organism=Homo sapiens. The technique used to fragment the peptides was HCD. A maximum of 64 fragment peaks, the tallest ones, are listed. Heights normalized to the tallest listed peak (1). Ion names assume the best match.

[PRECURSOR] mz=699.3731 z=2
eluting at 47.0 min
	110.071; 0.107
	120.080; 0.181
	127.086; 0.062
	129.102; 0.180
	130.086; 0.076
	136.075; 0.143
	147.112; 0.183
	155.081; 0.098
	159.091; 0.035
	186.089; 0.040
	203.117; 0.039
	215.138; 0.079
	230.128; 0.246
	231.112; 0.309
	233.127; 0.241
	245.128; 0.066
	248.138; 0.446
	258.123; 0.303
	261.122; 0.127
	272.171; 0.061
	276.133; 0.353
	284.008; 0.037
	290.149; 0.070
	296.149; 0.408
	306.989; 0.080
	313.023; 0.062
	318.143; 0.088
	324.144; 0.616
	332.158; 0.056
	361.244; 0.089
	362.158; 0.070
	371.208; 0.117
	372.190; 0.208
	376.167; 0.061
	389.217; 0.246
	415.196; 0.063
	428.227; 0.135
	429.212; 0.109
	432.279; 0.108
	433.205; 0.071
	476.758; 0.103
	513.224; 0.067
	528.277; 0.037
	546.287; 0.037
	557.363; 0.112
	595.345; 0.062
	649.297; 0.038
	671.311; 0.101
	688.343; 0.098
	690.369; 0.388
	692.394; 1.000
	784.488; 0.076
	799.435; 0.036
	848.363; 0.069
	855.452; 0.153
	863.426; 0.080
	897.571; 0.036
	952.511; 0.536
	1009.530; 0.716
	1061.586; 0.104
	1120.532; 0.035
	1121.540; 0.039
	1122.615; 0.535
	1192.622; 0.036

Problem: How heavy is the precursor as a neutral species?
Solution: It is 1396.732 Da, since (m/z − 1.00728) × 2 gives that value.

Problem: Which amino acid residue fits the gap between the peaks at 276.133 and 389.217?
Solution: The gap is 113.084, which matches leucine or isoleucine (L/I), residue mass 113.084.

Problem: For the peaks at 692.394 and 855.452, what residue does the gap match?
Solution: The peaks are 163.058 apart, matching tyrosine (Y) with residue mass 163.063.

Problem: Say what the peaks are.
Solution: 147.11 = y1 +K; 361.24 = y3 +TL; 432.28 = y4 +A; 595.35 = y5 +Y; 692.39 = y6 +P; 855.45 = y7 +Y; 428.23 = y7²⁺; 952.51 = y8 +P; 476.76 = y8²⁺; 1009.53 = y9 +G; 1122.62 = y10 +L; 276.13 = b2 +QF; 389.22 = b3 +L; 129.10 = y1-H2O; 130.09 = y1-NH3; 258.12 = b2-H2O; 371.21 = b3-H2O; 372.19 = b3-NH3; 429.21 = b4-NH3; 688.34 = b6-H2O; 1120.53 = b10-H2O; 248.14 = a2; 690.37 = precursor-H2O²⁺; 127.09 = internal GP-CO; 155.08 = internal GP; 215.14 = internal TL; 233.13 = internal PY-CO; 261.12 = internal PY; 318.14 = internal GPY; 332.16 = internal PYA; 415.20 = internal GPYP; 433.21 = internal PYAT; 546.29 = internal PYATL; 120.08 = immonium F; 136.08 = immonium Y; 1121.54 = b10-H2O 13C

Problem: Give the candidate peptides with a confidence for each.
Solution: QFLGPYPYATLK
How sure: 99%

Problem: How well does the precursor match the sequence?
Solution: The m/z calculates to 699.3768, so the error is -5.3 ppm.

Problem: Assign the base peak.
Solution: m/z 692.394 is identified as y6, representing the last 6 residues (PYATLK), charge 1+.